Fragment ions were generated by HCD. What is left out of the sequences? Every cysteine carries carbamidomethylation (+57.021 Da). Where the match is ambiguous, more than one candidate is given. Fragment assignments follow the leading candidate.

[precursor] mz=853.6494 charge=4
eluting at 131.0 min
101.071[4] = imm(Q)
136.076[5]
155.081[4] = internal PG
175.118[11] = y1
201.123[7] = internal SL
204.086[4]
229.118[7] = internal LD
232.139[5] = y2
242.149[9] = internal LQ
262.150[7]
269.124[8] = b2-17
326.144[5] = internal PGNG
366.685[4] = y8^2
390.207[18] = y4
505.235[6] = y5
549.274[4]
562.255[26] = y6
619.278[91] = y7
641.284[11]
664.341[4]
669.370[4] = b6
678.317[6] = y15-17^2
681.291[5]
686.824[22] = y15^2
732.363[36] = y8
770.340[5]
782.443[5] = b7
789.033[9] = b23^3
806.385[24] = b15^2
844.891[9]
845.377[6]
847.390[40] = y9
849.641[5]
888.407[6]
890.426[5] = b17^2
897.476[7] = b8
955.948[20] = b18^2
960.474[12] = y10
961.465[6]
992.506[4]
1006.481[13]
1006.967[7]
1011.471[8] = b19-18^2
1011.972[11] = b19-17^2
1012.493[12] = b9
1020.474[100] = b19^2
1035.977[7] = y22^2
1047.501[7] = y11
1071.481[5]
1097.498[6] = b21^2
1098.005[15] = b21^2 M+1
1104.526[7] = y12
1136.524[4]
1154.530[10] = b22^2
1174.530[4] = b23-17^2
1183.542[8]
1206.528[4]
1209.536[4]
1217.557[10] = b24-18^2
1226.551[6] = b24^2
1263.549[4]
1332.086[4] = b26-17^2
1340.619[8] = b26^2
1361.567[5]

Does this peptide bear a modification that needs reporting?
Nope.

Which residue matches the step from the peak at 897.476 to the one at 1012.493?
The two peaks differ by 115.017; this matches aspartate (D), residue mass 115.027.

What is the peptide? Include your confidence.
ERLQAALDDEEAGGRPAMEPGNGSLDLGGDSAGR
Conf.: very high
Other possibilities: none in contention

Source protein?
Heterogeneous nuclear ribonucleoprotein U (HNRNPU, Q00839), residues 36 to 69.

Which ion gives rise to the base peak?
The ion b19^2 gives the peak at m/z 1020.474; it corresponds to the first 19 residues (ERLQAALDDEEAGGRPAME), charge 2+.

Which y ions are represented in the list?
y1, y2, y4, y5, y6, y7, y8, y9, y10, y11, y12, y15 and y22.